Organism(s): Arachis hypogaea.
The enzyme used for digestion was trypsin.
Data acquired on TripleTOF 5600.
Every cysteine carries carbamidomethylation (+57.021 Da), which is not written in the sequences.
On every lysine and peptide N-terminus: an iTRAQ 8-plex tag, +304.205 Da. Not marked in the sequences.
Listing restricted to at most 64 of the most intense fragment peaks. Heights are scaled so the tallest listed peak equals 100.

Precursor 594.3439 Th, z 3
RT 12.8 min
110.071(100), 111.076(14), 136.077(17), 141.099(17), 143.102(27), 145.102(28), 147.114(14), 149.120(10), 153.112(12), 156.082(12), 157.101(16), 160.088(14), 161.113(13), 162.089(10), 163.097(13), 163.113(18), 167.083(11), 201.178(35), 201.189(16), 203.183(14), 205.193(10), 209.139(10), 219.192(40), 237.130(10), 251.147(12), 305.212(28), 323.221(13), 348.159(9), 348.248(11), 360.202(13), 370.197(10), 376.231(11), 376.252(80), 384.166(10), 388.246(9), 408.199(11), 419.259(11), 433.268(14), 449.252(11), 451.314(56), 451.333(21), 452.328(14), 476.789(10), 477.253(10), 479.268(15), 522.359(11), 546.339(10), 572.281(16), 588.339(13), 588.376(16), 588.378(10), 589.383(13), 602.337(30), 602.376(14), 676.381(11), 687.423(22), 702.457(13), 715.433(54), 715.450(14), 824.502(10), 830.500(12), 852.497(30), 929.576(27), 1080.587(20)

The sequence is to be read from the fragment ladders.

The neutral mass calculated from the precursor m/z 594.3439 and charge 3+ is 1780.010 Da.

Start at 19.018 (water plus a proton) and follow the y series from the C-terminus:
y1 451.314: +432.296 = K(+304.21)
y2 588.378: +137.064 = H
y4 830.500: +242.122 = a gap that could be E + L/I
y5 929.576: +99.076 = V
Gap from the last y ion to MH+: 851.44 = an unassigned stretch

For the b series, read from the N-terminus and start from a proton (1.007):
b1 376.252: +375.245 = A with the terminal +304.21
b3 602.337: +226.085 = a gap that could be E + P
b4 715.433: +113.096 = L/I
b5 852.497: +137.064 = H

Result: A[226.085 Da]LHV[242.122 Da]HK, incomplete where a mass is shown. Each L may be isoleucine.

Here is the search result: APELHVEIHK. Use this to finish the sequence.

PE accounts for the 226.085 gap (calc. 226.095).
EI accounts for the 242.122 gap (calc. 242.127).
Calculated mass 1780.046 Da; observed 1780.010 Da.

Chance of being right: 99%
Interpreted peaks: 110.071 -> imm(H), 376.252 -> b(1), 451.314 -> y(1), 715.433 -> b(4), 602.337 -> b(3), 852.497 -> b(5), 305.212 -> cleaved tag, 929.576 -> y(5), 1080.587 -> b(7), 479.268 -> internal ELHV, 111.076 -> imm(H) 13C, 588.339 -> parent-H2O+++, 830.500 -> y(4), 348.248 -> a(1), 588.378 -> y(2), 477.253 -> internal PELH, 824.502 -> a(5)